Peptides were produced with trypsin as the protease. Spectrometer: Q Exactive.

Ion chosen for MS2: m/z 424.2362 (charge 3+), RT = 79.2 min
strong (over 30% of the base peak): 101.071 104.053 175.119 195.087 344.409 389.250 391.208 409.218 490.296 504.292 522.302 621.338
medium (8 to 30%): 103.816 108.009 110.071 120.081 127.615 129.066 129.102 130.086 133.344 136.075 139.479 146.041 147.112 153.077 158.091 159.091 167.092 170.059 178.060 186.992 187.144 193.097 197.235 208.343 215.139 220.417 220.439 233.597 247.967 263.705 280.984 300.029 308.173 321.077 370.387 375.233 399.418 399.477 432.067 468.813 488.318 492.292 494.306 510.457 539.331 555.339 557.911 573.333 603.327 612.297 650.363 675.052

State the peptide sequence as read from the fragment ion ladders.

The precursor, m/z 424.2362 with charge state 3+, has neutral mass 1269.687 Da.

The y series goes from the C-terminus, and its starting value is water plus a proton (19.018):
y1 175.119: +156.101 = R
y3 389.250: +214.131 = a gap, perhaps L/I + T
y4 490.296: +101.046 = T
y5 621.338: +131.042 = M
Taking the last y ion from MH+ leaves 649.36 = a gap, left open

From the N-terminus, the b series, with one proton (1.007) as its origin:
b2 195.087: +194.080 = a gap, perhaps G + H
b3 308.173: +113.086 = L/I
b4 409.218: +101.045 = T
b5 522.302: +113.084 = L/I
b6 650.363: +128.061 = Q

Reading, N- to C-terminus: {194.080}LTLQMT{214.131}R (unresolved stretches are given as masses). L is written for L/I.

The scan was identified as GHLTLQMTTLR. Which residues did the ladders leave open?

GH accounts for the 194.080 gap (calc. 194.080).
TL accounts for the 214.131 gap (calc. 214.132).
Its calculated mass is 1269.686 Da, and the precursor gives 1269.687.

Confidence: high
Ion assignments:
y4: 490.296
y5: 621.338
b2: 195.087
b4: 409.218
y1: 175.119
y3: 389.250
imm(Q): 101.071
imm(M): 104.053
b7²⁺: 391.208
b5: 522.302
b5-H2O: 504.292
y5-H2O: 603.327
imm(H): 110.071
LT-CO internal: 187.144
b6: 650.363
y1-NH3: 158.091
LT internal: 215.139
a5: 494.306
a2: 167.092
b3: 308.173